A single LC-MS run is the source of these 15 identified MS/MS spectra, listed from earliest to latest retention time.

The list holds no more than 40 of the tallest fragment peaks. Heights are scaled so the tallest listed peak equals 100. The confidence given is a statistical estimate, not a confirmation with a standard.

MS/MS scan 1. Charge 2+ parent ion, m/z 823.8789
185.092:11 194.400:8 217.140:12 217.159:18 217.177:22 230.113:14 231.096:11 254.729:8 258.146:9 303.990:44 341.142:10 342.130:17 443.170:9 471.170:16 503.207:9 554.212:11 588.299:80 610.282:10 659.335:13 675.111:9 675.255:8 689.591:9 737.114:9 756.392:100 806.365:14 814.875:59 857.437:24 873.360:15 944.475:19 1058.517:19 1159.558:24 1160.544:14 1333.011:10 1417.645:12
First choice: QTEETNSTPAPSEQK, 0.99
Modifications: none
Formula: C66H107N19O30
Precursor error: +0.1 ppm
Source protein: MARCKS-related protein 1-B (marcksl1b, Q6NWH2)
Observed mass: 1645.743 Da
Interpreted peaks: 756.392 y7, 588.299 y5, 814.875 precursor-18^2+, 1159.558 y11, 857.437 y8, 944.475 y9, 1058.517 y10, 342.130 b3-17, 471.170 b4-17, 873.360 b8-18, 230.113 b2, 659.335 y6, 1417.645 y13, 231.096 internal TE, 185.092 internal PS, 341.142 b3-18, 610.282 internal PAPSEQ, 258.146 y2-17

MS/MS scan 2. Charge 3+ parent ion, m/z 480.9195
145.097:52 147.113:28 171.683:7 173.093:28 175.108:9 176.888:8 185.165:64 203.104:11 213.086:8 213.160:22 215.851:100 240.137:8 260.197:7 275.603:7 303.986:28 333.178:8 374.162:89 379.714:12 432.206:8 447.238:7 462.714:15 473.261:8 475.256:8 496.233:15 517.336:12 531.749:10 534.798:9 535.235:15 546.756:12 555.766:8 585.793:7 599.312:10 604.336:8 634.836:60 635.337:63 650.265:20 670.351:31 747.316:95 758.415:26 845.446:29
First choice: TAAEREHEVSALK, 0.99
Modifications: none
Formula: C60H101N19O22
Precursor error: -0.1 ppm
Source protein: Sarcolemma associated protein b isoform X1 (slmapb, A0A8M2B8Z6)
Observed mass: 1439.737 Da
Interpreted peaks: 635.337 y11^2+ M+1, 634.836 y11^2+, 145.097 a2, 670.351 y12^2+, 173.093 b2, 147.113 y1, 462.714 b8^2+, 546.756 b10-18^2+, 517.336 y5, 599.312 y10^2+, 534.798 y9^2+, 555.766 b10^2+, 260.197 y2, 447.238 y12^3+
Likely co-fragmented peptide: VLPDSDGEK (2+), giving 213.160 b2, 333.178 y3, 535.235 y5, 650.265 y6, 747.316 y7

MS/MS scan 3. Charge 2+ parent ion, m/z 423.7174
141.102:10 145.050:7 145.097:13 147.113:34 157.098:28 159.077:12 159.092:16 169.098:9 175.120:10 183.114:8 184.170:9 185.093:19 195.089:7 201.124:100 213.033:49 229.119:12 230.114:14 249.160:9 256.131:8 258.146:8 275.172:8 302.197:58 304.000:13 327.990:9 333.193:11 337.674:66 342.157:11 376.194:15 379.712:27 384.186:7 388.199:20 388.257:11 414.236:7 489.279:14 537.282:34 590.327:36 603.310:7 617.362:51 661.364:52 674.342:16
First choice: ATHGFWK, 0.99
Modifications: none
Formula: C41H55N11O9
Precursor error: +2.2 ppm
Source protein: inorganic diphosphatase (ppa1b, Q568N9)
Observed mass: 845.420 Da
Interpreted peaks: 337.674 y5^2+, 537.282 y4, 147.113 y1, 388.199 y6^2+, 674.342 y5, 159.092 Imm-W, 145.097 a2, 342.157 internal HGF, 333.193 y2

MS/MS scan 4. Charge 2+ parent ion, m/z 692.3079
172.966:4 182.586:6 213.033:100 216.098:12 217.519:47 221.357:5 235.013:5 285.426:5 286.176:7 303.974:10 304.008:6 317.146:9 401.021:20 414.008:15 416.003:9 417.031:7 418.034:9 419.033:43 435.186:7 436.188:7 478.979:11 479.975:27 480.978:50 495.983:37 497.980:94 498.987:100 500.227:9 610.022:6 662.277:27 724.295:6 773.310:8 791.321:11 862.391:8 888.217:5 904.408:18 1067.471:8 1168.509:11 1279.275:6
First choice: TNTYIEPEC(cam)EK, 0.90
Modifications: carbamidomethylation on C9
Formula: C58H90N14O23S
Precursor error: -0.8 ppm
Source protein: Sodium-dependent neutral amino acid transporter B(0)AT2 isoform X1 (slc6a15, A0AC58HTS4)
Observed mass: 1382.601 Da
Interpreted peaks: 662.277 y5, 904.408 y7, 216.098 b2, 1168.509 y9, 791.321 y6, 317.146 b3, 1067.471 y8, 773.310 y6-18, 436.188 y3

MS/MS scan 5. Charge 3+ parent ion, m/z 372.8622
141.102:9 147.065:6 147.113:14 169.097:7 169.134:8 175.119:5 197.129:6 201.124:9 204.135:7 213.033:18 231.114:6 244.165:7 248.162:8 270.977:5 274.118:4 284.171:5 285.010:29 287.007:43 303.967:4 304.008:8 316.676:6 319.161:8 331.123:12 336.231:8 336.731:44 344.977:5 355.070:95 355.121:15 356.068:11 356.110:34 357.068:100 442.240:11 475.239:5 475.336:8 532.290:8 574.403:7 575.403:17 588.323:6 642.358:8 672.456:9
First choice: VDLM(ox)SISAHK, 0.90
Modifications: oxidation on M4
Formula: C47H81N13O16S
Precursor error: +0.2 ppm
Source protein: Cysteine desulfurase (nfs1, Q1LYQ9)
Observed mass: 1115.565 Da
Interpreted peaks: 147.113 y1, 442.240 y4, 642.358 y6, 284.171 y2

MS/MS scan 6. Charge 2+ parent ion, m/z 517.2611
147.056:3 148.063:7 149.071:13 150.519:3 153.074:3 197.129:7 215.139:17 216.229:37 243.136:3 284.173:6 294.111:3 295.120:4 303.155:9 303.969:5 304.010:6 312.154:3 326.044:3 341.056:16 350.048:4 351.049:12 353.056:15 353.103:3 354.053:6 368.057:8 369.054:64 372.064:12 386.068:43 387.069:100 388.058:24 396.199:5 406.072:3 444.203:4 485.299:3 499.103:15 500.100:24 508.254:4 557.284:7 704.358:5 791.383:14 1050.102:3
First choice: EISFLC(cam)HK, 0.90
Modifications: carbamidomethylation on C6
Formula: C46H72N12O13S
Precursor error: +1.3 ppm
Source protein: Amphiphysin isoform X1 (amph, A0A8M3AXC2)
Observed mass: 1032.508 Da
Interpreted peaks: 215.139 a2, 791.383 y6, 557.284 y4, 284.173 y2, 704.358 y5, 396.199 y6^2+, 508.254 precursor-18^2+, 444.203 y3, 312.154 b3-18, 243.136 b2

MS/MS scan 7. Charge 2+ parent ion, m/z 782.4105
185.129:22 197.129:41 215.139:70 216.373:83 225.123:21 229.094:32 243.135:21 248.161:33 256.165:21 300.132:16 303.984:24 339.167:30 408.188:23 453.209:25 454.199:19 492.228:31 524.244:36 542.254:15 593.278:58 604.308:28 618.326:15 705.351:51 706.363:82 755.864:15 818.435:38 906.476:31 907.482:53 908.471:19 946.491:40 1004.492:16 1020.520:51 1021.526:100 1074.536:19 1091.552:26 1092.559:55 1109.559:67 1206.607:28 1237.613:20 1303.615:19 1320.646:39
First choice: IAAAQYQLTGSDVAR, 0.99
Modifications: none
Formula: C67H110N20O23
Precursor error: +0.8 ppm
Observed mass: 1562.806 Da
Interpreted peaks: 1109.559 y10, 705.351 y7, 946.491 y9, 818.435 y8, 604.308 y6, 1091.552 y10-18, 185.129 b2, 256.165 b3, 1237.613 y11, 618.326 b6
Likely co-fragmented peptide: EINNANSILTDETK (2+), giving 243.135 b2, 248.161 y2, 492.228 y4, 542.254 b5, 593.278 y5, 706.363 y6, 906.476 y8, 1020.520 y9

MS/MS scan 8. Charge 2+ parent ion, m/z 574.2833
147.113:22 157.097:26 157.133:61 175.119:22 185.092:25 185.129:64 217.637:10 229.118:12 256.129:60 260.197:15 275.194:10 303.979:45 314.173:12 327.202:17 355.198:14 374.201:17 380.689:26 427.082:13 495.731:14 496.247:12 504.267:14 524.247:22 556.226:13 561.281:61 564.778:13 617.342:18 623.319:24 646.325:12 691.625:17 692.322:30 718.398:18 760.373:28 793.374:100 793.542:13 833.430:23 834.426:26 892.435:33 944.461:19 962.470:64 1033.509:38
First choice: SPAVTMPTMGR, 0.99
Modifications: none
Formula: C47H82N14O15S2
Precursor error: -0.4 ppm
Source protein: Methylmalonate-semialdehyde/malonate-semialdehyde dehydrogenase [acylating], mitochondrial (aldh6a1, Q6DHT4)
Observed mass: 1146.552 Da
Interpreted peaks: 793.374 y7, 561.281 y5, 256.129 b3, 892.435 y8, 692.322 y6, 157.097 a2, 185.092 b2, 175.119 y1, 327.202 a4, 355.198 b4

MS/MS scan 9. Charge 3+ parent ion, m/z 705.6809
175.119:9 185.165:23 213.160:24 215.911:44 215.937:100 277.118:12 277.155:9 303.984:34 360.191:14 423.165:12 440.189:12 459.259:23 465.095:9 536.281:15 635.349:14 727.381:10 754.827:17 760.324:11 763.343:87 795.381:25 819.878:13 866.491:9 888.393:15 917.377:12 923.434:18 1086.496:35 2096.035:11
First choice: VLYTIPNGGNPTGASMTHER, 0.90
Modifications: none
Formula: C90H143N27O30S
Precursor error: -0.3 ppm
Source protein: Kynurenine/alpha-aminoadipate aminotransferase, mitochondrial isoform X1 (aadat, A0AC58G314)
Observed mass: 2114.021 Da
Interpreted peaks: 763.343 y15^2+, 1086.496 y10, 213.160 b2, 459.259 b4-18, 185.165 a2, 754.827 y15-17^2+, 888.393 y8, 819.878 y16^2+, 440.189 internal PNGGN, 175.119 y1

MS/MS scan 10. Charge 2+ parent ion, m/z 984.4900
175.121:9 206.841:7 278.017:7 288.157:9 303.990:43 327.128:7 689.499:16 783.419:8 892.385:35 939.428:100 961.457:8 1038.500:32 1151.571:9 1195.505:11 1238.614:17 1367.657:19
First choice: TSVVDVESLVPTHDEQGR, 0.90
Modifications: none
Formula: C82H134N24O32
Precursor error: +3.0 ppm
Source protein: Espin isoform X1 (espn, A0AC58G7W5)
Observed mass: 1966.965 Da
Interpreted peaks: 939.428 y8, 1038.500 y9, 1367.657 y12, 1238.614 y11, 175.121 y1, 288.157 b3, 1151.571 y10

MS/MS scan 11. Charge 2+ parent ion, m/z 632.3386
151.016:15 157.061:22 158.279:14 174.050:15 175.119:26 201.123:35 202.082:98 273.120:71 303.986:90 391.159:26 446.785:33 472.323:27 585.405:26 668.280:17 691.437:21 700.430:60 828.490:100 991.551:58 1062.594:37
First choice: SNAYQDLLLAR, 0.99
Modifications: none
Formula: C55H90N16O18
Precursor error: +0.6 ppm
Source protein: Regulator of G-protein signaling 6 (rgs6, Q38JL1)
Observed mass: 1262.663 Da
Interpreted peaks: 828.490 y7, 202.082 b2, 273.120 b3, 700.430 y6, 991.551 y8, 1062.594 y9, 472.323 y4, 585.405 y5, 175.119 y1

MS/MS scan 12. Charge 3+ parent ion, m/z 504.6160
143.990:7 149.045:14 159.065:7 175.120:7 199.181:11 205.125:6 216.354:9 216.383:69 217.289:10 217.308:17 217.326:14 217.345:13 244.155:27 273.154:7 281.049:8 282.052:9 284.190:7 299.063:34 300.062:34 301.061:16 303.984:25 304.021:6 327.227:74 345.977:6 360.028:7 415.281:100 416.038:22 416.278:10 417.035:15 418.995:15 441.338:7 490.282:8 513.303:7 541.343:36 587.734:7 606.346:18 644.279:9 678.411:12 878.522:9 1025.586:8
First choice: GSGVSVFSLHPGVIR, 0.90
Modifications: none
Formula: C68H110N20O19
Precursor error: +0.4 ppm
Observed mass: 1510.826 Da
Interpreted peaks: 541.343 y5, 606.346 y11^2+, 678.411 y6, 878.522 y8, 1025.586 y9, 513.303 y9^2+, 175.120 y1

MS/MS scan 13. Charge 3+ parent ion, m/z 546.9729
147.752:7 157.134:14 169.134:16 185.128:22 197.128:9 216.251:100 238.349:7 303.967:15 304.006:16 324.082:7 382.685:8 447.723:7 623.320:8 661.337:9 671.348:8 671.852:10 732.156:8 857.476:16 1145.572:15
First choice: LALPVNSSPVMVFHK, 0.90
Modifications: none
Formula: C76H123N19O19S
Precursor error: +0.3 ppm
Source protein: Choline O-acetyltransferase (chat, B2ZGJ1)
Observed mass: 1637.897 Da
Interpreted peaks: 185.128 b2, 857.476 y7, 1145.572 y10, 157.134 a2, 671.852 y12^2+ M+1, 661.337 y5, 671.348 y12^2+

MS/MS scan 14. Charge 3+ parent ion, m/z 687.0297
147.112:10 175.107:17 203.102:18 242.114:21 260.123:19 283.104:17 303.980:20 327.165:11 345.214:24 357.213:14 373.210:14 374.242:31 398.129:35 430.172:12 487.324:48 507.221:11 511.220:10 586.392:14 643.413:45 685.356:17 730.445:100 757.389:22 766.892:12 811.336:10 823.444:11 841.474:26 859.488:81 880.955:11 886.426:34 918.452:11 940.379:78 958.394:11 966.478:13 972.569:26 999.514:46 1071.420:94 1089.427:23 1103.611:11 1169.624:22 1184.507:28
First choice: TGTPAASLAASSTPC(cam)VVLNLK picked at isotope +1, 0.85
Modifications: carbamidomethylation on C15
Formula: C88H152N24O30S
Observed mass: 2058.067 Da (M+1 peak)
Interpreted peaks: 487.324 y4, 374.242 y3, 242.114 b3-18, 260.123 b3, 357.213 y3-17, 586.392 y5, 147.112 y1
Likely co-fragmented peptide: TTGIIETQFSFK (2+), giving 203.102 b2, 373.210 b4, 757.389 y6, 886.426 y7, 999.514 y8, 1169.624 y10

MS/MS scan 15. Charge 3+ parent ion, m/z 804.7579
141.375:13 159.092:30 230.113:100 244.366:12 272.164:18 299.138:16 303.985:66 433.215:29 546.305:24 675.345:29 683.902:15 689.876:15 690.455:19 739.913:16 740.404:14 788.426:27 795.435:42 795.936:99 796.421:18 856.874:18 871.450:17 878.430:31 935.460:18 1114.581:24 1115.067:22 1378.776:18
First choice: IASIANLDHLTSLQM(ox)LELGSNR, 0.90
Modifications: oxidation on M15
Formula: C102H174N30O35S
Precursor error: +1.7 ppm
Source protein: Protein phosphatase 1 regulatory subunit 7 (ppp1r7, Q32PL1)
Observed mass: 2411.252 Da
Interpreted peaks: 433.215 y4, 675.345 y6, 788.426 y7, 1114.581 y20^2+, 546.305 y5, 935.460 y8, 272.164 b3

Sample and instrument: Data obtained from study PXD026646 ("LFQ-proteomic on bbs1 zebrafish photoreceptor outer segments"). Taxonomy: Danio rerio. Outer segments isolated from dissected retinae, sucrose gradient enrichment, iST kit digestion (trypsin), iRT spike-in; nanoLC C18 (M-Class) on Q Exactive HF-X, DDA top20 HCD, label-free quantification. Sample details: material: photoreceptor outer segments (retina); genotype: bbs1 knockout; time: adult, 5 months; extract: sucrose gradient enriched outer segments. Proteolysis: trypsin. Fragmentation method: HCD.